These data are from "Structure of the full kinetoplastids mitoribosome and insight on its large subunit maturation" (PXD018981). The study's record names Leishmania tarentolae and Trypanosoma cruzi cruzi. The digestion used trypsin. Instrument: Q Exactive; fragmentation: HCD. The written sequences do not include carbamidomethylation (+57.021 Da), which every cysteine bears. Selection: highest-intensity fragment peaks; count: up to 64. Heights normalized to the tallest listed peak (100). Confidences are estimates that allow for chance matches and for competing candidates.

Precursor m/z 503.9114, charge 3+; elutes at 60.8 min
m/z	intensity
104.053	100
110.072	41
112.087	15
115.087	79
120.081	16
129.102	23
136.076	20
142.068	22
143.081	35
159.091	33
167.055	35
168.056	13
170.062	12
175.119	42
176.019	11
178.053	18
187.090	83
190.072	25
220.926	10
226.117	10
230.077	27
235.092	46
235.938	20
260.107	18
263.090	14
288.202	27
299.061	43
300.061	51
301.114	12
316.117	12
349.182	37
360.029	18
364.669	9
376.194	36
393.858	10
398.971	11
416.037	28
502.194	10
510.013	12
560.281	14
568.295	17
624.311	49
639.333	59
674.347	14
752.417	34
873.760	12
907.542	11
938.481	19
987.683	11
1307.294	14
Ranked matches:
  AANDAEWIAHQQR (prob. 99%)
Theoretical neutral mass: 1508.7120 Da
Precursor error: +0.2 ppm
Matched intensity: 29%
Bond coverage: 5 of 12
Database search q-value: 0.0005
Source protein: Uncharacterized protein (LtaPh_2506200, A0A640KHE9)
Protein positions: 87-99
Protein's organism: Leishmania tarentolae
Neutral mass: 1508.712 Da
Order not fixed by the main ion series: N3-W7, H10-Q12
Ion assignments: y1 = 175.119, y4 = 568.295, y5 = 639.333, y6 = 752.417, b2 = 143.081, a2 = 115.087, internal AND = 301.114, internal DAE = 316.117, internal DAEW = 502.194, imm H = 110.072, imm R-NH3 = 112.087, imm W = 159.091